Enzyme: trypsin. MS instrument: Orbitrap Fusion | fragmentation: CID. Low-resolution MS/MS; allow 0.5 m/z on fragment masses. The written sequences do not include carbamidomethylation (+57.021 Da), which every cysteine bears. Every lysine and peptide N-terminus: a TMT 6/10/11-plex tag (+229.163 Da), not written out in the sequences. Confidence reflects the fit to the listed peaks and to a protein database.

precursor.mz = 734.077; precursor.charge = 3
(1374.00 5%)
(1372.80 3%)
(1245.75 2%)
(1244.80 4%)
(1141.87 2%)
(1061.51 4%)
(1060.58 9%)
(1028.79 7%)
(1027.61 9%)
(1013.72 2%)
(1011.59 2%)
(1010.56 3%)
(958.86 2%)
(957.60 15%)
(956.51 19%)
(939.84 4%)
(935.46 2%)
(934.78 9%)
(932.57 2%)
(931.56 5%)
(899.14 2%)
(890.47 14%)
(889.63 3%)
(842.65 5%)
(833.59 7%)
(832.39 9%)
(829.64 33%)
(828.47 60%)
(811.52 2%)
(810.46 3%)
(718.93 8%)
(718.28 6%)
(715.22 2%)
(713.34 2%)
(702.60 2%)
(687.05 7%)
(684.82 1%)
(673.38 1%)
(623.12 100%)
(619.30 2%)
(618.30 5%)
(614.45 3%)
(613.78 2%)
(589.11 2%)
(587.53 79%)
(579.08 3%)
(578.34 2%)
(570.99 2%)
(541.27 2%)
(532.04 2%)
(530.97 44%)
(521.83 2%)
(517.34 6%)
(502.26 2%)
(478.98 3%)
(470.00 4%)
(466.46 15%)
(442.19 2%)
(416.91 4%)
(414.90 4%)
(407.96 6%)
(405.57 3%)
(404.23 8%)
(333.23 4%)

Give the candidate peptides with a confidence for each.
SNASGSVVELAQPLTIAGTR
Conf.: near certain

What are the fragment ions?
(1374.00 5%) n/a
(1372.80 3%) b12
(1245.75 2%) b11+i
(1244.80 4%) b11
(1141.87 2%) n/a
(1061.51 4%) b9+i
(1060.58 9%) b9
(1028.79 7%) n/a
(1027.61 9%) y10
(1013.72 2%) n/a
(1011.59 2%) y10-NH3+i
(1010.56 3%) y10-NH3
(958.86 2%) n/a
(957.60 15%) y9+i
(956.51 19%) y9
(939.84 4%) n/a
(935.46 2%) n/a
(934.78 9%) b17²⁺
(932.57 2%) b8+i
(931.56 5%) b8
(899.14 2%) n/a
(890.47 14%) b16-H2O²⁺ or b16-NH3²⁺
(889.63 3%) n/a
(842.65 5%) b15²⁺
(833.59 7%) n/a
(832.39 9%) b7
(829.64 33%) y8+i
(828.47 60%) y8
(811.52 2%) n/a
(810.46 3%) y8-H2O
(718.93 8%) n/a
(718.28 6%) n/a
(715.22 2%) n/a
(713.34 2%) n/a
(702.60 2%) n/a
(687.05 7%) b12²⁺
(684.82 1%) n/a
(673.38 1%) n/a
(623.12 100%) b11²⁺
(619.30 2%) n/a
(618.30 5%) n/a
(614.45 3%) n/a
(613.78 2%) n/a
(589.11 2%) n/a
(587.53 79%) b10²⁺
(579.08 3%) n/a
(578.34 2%) b10-H2O²⁺
(570.99 2%) y11²⁺
(541.27 2%) n/a
(532.04 2%) n/a
(530.97 44%) b9²⁺
(521.83 2%) n/a
(517.34 6%) y5
(502.26 2%) b3
(478.98 3%) y9²⁺
(470.00 4%) n/a
(466.46 15%) b8²⁺
(442.19 2%) n/a
(416.91 4%) n/a
(414.90 4%) y8²⁺
(407.96 6%) n/a
(405.57 3%) n/a
(404.23 8%) y4
(333.23 4%) y3

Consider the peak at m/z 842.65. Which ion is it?
m/z 842.65 is assigned as b15²⁺, that is, the first 15 residues (SNASGSVVELAQPLT), charge 2+.

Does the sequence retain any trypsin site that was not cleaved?
Count: 0.